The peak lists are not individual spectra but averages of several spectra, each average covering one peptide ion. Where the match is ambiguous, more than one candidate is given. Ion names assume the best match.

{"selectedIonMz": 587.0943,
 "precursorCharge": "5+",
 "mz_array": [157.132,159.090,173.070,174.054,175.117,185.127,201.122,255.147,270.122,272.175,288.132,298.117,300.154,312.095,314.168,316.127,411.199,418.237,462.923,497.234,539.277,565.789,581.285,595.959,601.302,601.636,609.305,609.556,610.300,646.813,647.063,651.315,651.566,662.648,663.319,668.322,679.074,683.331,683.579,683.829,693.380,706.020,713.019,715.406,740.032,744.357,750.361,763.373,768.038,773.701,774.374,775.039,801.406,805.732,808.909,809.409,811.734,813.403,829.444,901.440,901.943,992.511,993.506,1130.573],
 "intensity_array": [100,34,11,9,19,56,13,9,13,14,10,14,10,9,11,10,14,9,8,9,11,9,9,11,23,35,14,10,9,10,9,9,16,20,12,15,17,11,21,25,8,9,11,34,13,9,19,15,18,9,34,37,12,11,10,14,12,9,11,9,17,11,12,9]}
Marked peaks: 175.117 = y1, 418.237 = y3, 715.406 = y6, 829.444 = y7, 992.511 = y8, 693.380 = y11(2+), 539.277 = y13(3+), 901.440 = y14(2+), 601.302 = y14(3+), 185.127 = b2, 314.168 = b3, 901.943 = b14(2+), 601.636 = b14(3+), 157.132 = a2, 300.154 = int(LAD), 159.090 = immonium W, 993.506 = y8 isotope
Candidate: ALEW(ox)LADIW(ox)WDDKKHYNPSLKDR
P(correct): 0.85
Alternative assignments: ALEW(ox)LADIWW(ox)DDKKHYNPSLKDR (confidence 0.05); ALEWLADIW(ox)W(ox)DDKKHYNPSLKDR (confidence 0.05)
Too few site-determining ions to place the modification firmly.
Modifications: oxidation on W4 and oxidation on W9
Elemental formula: C135H195N35O39
Explained intensity: 40%

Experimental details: Spectra were acquired by HCD fragmentation.